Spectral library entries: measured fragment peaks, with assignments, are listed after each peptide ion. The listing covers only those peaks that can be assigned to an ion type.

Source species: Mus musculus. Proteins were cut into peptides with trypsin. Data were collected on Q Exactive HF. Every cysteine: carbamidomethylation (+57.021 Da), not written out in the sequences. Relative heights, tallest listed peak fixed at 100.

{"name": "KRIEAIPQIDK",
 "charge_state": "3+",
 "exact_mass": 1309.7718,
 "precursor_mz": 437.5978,
 "msms": [[70.066, 43, "imm. P"], [84.081, 21, "imm. K-NH3"], [86.097, 100, "imm. L/I"], [102.055, 4, "imm. E"], [129.102, 9, "y1-H2O"], [130.086, 6, "y1-NH3"], [147.113, 11, "y1"], [226.118, 32, "int PQ"], [262.140, 11, "y2"], [339.202, 5, "int IPQ"], [375.224, 17, "y3"], [454.230, 12, "int PQID"], [486.256, 6, "y4-NH3"], [527.328, 7, "b4"], [581.343, 10, "b5-NH3"], [598.367, 23, "b5"], [600.335, 31, "y5"], [683.455, 5, "a6"], [711.447, 5, "b6"]]}
Match probability: 99%

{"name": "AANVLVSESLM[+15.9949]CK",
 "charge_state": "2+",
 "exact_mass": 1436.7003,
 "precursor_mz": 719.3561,
 "msms": [[72.081, 62, "imm. V"], [84.045, 30, "imm. E-H2O"], [84.081, 47, "imm. K-NH3"], [86.097, 100, "imm. L/I"], [87.056, 79, "imm. N"], [102.055, 15, "imm. E"], [104.053, 9, "imm. M"], [115.087, 25, "a2"], [129.102, 54, "y1-H2O"], [130.086, 13, "y1-NH3"], [133.043, 10, "imm. C(cam)"], [143.081, 23, "b2"], [147.113, 28, "y1"], [257.124, 69, "b3"], [285.155, 8, "int ANV"], [307.143, 19, "y2"], [327.202, 7, "int NVL"], [328.197, 27, "a4"], [356.192, 34, "b4"], [390.179, 9, "y3-CH4SO"], [454.178, 26, "y3"], [469.275, 11, "b5"], [567.262, 8, "y4"], [590.296, 6, "y5-CH4SO"], [654.298, 7, "y5"], [806.368, 10, "y7-CH4SO"]]}
Match probability: 99%